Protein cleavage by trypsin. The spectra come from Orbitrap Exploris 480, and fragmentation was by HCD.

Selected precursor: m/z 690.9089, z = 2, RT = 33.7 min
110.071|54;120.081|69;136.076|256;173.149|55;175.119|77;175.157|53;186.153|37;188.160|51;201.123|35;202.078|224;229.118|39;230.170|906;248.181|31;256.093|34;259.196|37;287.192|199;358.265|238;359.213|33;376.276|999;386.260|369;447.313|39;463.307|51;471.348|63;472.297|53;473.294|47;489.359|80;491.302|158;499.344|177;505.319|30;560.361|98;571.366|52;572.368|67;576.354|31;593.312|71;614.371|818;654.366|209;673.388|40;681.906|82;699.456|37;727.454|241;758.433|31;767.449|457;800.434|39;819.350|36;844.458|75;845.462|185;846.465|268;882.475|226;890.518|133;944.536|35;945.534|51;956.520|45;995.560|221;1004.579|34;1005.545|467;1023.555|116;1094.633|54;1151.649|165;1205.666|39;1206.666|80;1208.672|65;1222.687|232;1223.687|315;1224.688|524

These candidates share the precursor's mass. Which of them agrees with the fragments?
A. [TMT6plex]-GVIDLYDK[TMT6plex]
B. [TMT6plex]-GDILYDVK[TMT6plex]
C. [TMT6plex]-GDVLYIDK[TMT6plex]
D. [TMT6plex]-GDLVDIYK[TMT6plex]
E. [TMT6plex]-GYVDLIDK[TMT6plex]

Which one? A, [TMT6plex]-GVIDLYDK[TMT6plex]. Matches (b and y ions) = 14 for A, 4 for B, 8 for C, 6 for D and 6 for E.

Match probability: 99%
Fragment annotation:
ion	m/z
immonium Y	136.076
int ID-CO	201.123
int ID	229.118
intact tag	230.170
a1	259.196
b1	287.192
a2	358.265
y1	376.276
b2	386.260
a3	471.348
y2-H2O	473.294
y2	491.302
b3	499.344
b4	614.371
y3	654.366
precursor-H2O^2+	681.906
a5	699.456
b5	727.454
y4	767.449
y5	882.475
b6	890.518
y6	995.560
b7	1005.545
y7	1094.633